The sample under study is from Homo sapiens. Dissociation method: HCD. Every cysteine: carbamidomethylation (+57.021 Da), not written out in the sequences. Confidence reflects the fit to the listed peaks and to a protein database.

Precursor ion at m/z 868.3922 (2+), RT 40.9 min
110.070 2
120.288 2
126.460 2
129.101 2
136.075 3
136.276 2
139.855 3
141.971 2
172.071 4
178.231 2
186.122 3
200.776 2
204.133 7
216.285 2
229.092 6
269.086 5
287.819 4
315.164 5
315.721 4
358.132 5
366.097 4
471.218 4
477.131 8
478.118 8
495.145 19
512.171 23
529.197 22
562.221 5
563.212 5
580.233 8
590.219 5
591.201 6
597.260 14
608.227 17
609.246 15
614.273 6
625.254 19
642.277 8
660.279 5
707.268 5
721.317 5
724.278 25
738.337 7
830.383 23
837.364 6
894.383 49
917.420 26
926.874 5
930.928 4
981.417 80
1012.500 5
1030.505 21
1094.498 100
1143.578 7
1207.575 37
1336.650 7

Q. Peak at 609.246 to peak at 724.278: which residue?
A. The gap equals 115.032 and corresponds to aspartate (D), which has a residue mass of 115.027.

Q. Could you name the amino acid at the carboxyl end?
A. K = lysine.

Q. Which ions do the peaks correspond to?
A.
129.101: y1-H2O+
172.071: b2+
186.122: y2-H2O+
204.133: y2+
229.092: int(NN)
269.086: b3-NH3+
315.164: y3-H2O+
358.132: int(NNE)
471.218: int(NNEI)
512.171: b5-NH3+
529.197: b5+
609.246: y5+
625.254: b6-NH3+
642.277: b6+
660.279: y6-CH4SO+
724.278: y6+
738.337: b7-NH3+
830.383: y8-CH4SO+
837.364: y7+
894.383: y8+
917.420: y9-CH4SO+
981.417: y9+
1012.500: b10+
1030.505: y10-CH4SO+
1094.498: y10+
1143.578: y11-CH4SO+
1207.575: y11+

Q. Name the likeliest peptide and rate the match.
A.
* GNNNEILSGLDM[+15.9949]EEGK (confidence 0.99)

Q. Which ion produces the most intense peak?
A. The peak at m/z 1094.498 is the ion y10+, which here means the last 10 residues (LSGLDMEEGK), charge 1+.

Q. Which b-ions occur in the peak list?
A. b2, b5, b6 and b10.

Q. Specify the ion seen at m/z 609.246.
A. That peak, m/z 609.246, is y5+: the last 5 residues (MEEGK), charge 1+.